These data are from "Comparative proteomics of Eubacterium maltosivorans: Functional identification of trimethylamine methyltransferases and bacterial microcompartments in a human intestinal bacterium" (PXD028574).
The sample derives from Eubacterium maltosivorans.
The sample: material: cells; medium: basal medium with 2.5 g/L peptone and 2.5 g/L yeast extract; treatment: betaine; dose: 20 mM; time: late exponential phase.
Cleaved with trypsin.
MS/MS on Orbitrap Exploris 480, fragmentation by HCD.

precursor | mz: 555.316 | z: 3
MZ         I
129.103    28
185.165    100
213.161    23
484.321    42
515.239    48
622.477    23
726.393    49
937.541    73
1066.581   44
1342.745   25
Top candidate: LVAEGKEPENIVIRP [fairly confident]
Molecular formula: C74H126N20O23; Calculated mass: 1662.9305 Da; Intensity explained: 73%; Bond coverage: 4 of 14; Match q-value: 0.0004; From protein: GyaR protein (CPZ25_000475, A0A4P9C3D0); Order taken from the database: L1-V2, A3-K6, P8-I11, V12-P15
What each peak is:
a2 185.17
b2 213.16
y4 484.32
y13^2 726.39
y8 937.54
y9 1066.58